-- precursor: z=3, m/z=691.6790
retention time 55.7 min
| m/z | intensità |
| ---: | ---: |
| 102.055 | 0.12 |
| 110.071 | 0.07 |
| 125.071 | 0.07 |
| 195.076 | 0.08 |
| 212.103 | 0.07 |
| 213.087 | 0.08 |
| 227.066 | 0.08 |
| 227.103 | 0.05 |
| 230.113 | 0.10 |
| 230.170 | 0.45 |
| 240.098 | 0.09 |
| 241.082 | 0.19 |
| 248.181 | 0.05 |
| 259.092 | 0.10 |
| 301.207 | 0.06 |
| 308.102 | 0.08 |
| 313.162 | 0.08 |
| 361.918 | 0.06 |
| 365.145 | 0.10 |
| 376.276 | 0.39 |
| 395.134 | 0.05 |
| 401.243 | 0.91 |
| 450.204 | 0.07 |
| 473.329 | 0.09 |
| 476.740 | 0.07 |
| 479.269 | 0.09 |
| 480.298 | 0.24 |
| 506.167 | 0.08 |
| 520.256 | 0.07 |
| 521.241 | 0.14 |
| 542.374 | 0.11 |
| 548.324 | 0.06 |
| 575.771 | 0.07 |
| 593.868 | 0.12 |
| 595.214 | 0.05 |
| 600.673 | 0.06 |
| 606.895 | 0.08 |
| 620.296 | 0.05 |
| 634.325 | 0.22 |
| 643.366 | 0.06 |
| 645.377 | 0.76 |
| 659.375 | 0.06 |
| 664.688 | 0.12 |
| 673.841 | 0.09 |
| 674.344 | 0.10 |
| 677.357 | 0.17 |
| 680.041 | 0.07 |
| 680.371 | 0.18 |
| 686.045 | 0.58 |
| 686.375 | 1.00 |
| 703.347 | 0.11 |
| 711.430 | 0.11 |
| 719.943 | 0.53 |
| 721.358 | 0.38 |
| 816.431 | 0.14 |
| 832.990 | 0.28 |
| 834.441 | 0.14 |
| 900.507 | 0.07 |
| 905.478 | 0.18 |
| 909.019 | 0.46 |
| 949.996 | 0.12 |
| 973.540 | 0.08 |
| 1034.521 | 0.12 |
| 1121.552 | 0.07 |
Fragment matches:
102.055 E immonium
230.170 tag ion
301.207 b(1)+
376.276 y(1)+
395.134 int. SC(+47.98)R
401.243 y(5)++
450.204 b(2)+
476.740 y(6)++
520.256 y(7)++
521.241 b(3)+
548.324 y(3)+
575.771 y(8)-H2O++
620.296 y(9)++
634.325 b(4)+
645.377 y(4)+
703.347 b(5)-H2O+
721.358 b(5)+
816.431 b(6)-H2O+
834.441 b(6)+
905.478 b(7)+
1034.521 b(8)+
1121.552 b(9)+
Call: (+229.16)-AC(+45.99)ALSIAESC(+47.98)RPGDK(+229.16) (confidence 0.90)
Chemical formula: C78[13C]8H147N21[15N]2O29S3
Calculated monoisotopic mass: 2072.0106 Da
Intensity explained: 42%
Bond coverage: 13 of 14
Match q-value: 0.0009
From protein: Succinate dehydrogenase [ubiquinone] flavoprotein subunit, mitochondrial (Sdha, Q8K2B3)
Precursor neutral mass: 2072.015 Da
Residues whose order the peaks leave open: G13-D14

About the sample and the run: Source organism: Mus musculus. Sample details: strain: C57BL/6J; material: quadriceps muscle; extract: TiO2 phosphopeptide enrichment (acetyl-lysine flow-through); sex: male; mixed groups: young, aged, aged + Corylin, pooled reference. The protein sample was treated with trypsin for digestion. Data were collected on Orbitrap Fusion Lumos.